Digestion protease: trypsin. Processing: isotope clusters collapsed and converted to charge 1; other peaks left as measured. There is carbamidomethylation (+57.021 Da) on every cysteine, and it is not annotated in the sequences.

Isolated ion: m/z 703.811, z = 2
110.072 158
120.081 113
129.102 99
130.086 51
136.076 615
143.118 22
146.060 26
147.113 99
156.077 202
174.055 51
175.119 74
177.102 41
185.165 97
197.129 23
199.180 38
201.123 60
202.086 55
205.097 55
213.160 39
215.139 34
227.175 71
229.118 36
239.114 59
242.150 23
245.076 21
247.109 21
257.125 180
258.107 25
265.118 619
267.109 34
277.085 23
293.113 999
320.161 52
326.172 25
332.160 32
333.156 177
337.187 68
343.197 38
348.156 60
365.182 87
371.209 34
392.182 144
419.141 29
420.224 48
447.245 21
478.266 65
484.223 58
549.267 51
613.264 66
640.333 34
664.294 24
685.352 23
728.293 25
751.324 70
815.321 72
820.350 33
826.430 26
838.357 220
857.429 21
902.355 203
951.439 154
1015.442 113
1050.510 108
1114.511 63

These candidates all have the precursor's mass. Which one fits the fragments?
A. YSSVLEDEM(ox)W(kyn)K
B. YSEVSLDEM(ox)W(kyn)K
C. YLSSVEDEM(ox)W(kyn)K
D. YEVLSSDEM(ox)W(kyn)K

(D)

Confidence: 0.90
Assignments:
m/z 129.102: y(1)-H2O
m/z 130.086: y(1)-NH3
m/z 136.076: imm. Y
m/z 147.113: y(1)
m/z 185.165: internal VL-CO
m/z 201.123: internal LS
m/z 213.160: internal VL
m/z 229.118: internal EV
m/z 245.076: internal DE
m/z 265.118: a(2)
m/z 277.085: internal EM(ox)
m/z 293.113: b(2)
m/z 320.161: y(2)-NH3
m/z 337.187: y(2)
m/z 392.182: b(3)
m/z 419.141: internal SSDE
m/z 420.224: y(3)-CH4SO
m/z 484.223: y(3)
m/z 549.267: y(4)-CH4SO
m/z 613.264: y(4)
m/z 664.294: y(5)-CH4SO
m/z 728.293: y(5)
m/z 751.324: y(6)-CH4SO
m/z 815.321: y(6)
m/z 838.357: y(7)-CH4SO
m/z 902.355: y(7)
m/z 951.439: y(8)-CH4SO
m/z 1015.442: y(8)
m/z 1050.510: y(9)-CH4SO
m/z 1114.511: y(9)